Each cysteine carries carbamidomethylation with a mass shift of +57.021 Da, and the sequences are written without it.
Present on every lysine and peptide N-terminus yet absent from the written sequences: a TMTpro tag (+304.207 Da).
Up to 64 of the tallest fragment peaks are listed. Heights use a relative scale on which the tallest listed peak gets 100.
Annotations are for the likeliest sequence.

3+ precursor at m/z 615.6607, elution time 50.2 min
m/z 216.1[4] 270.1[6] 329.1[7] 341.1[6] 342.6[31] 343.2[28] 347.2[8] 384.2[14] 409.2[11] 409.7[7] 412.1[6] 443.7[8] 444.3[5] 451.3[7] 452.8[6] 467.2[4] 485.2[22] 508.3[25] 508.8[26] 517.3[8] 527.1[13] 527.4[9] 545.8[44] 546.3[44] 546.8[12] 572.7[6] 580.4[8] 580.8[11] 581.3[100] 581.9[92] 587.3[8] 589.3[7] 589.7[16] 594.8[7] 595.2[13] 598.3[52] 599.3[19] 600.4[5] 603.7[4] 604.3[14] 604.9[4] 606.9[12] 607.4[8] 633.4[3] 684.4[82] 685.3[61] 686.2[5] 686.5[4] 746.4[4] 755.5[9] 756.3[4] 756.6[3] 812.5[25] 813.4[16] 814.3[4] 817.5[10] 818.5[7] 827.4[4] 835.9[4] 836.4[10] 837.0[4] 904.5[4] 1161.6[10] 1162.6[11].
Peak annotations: y6(2+) at 342.6 | b7-H2O(2+) at 508.3 | b7(2+) at 517.3 | b8(2+) at 545.8 | b9(2+) at 581.3 | y5 at 587.3 | y12(2+) at 606.9 | b3 at 633.4 | y6 at 684.4 | b4 at 746.4 | y7 at 755.5 | y7 iso1 at 756.3 | y8 at 812.5 | y8 iso1 at 813.4 | b5 at 817.5 | b14(2+) at 835.9 | b6 at 904.5 | b9 at 1161.6
Rank 1: QAELASEGAPPDTVR
Estimated confidence: 99%
Next best: none
Mods: only the fixed ones
Elemental formula: C72[13C]7H130N20[15N]2O28
Calculated mass: 1843.9600 Da
Error: +0.1 ppm
Order not shown by the fragments: Q1-E3, P11-V14

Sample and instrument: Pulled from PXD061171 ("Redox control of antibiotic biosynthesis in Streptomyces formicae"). Species of origin: Streptomyces formicae. Conditions of this sample: material: whole-cell biomass; medium: SFM agar; time: 5 days growth. The digestion used trypsin. Fragmentation by CID; spectra measured on Orbitrap Eclipse. Expect fragment mass errors of up to 0.5 m/z.